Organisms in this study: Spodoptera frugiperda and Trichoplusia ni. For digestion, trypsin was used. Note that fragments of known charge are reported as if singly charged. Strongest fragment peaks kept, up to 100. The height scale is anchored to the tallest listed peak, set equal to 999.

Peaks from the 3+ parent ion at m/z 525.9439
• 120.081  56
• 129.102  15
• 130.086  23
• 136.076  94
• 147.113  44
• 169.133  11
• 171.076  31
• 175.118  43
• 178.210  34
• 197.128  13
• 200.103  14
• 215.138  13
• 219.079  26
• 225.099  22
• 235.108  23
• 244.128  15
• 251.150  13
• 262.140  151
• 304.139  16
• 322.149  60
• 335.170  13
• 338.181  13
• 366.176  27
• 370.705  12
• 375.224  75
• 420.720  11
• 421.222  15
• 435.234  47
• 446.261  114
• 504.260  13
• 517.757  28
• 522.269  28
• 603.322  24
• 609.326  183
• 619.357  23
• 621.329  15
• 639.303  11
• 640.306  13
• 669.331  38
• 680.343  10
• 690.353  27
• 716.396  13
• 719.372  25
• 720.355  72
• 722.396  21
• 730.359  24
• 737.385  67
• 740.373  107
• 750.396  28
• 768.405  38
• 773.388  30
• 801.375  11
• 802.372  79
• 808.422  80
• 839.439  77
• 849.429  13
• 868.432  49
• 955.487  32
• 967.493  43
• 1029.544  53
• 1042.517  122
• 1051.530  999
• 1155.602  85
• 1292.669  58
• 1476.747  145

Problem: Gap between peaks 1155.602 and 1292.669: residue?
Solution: Peak-to-peak difference 137.067; matches histidine (H), residue mass 137.059.

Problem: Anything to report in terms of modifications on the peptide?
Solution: Negative.

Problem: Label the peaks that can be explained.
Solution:
- 147.11: y1
- 262.14: y2
- 375.22: y3
- 446.26: y4
- 609.33: y5
- 737.39: y6
- 808.42: y7
- 955.49: y8
- 1042.52: y9
- 1155.60: y10
- 1292.67: y11
- 690.35: y12++
- 1476.75: y13
- 197.13: b2
- 421.22: b4
- 621.33: b6
- 768.41: b7
- 839.44: b8
- 967.49: b9
- 129.10: y1-H2O
- 130.09: y1-NH3
- 244.13: y2-H2O
- 719.37: y6-H2O
- 720.36: y6-NH3
- 730.36: y13-NH3++
- 603.32: b6-H2O
- 750.40: b7-H2O
- 169.13: a2
- 200.10: int(AQ)
- 225.10: int(SH)
- 235.11: int(SF)
- 251.15: int(HL)
- 304.14: int(PSH-H2O)
- 322.15: int(PSH)
- 338.18: int(SHL)
- 435.23: int(PSHL)
- 522.27: int(PSHLS)
- 669.33: int(PSHLSF)
- 120.08: imm F
- 136.08: imm Y

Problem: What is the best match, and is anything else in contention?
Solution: VPSHLSFAQYAIDK (99%)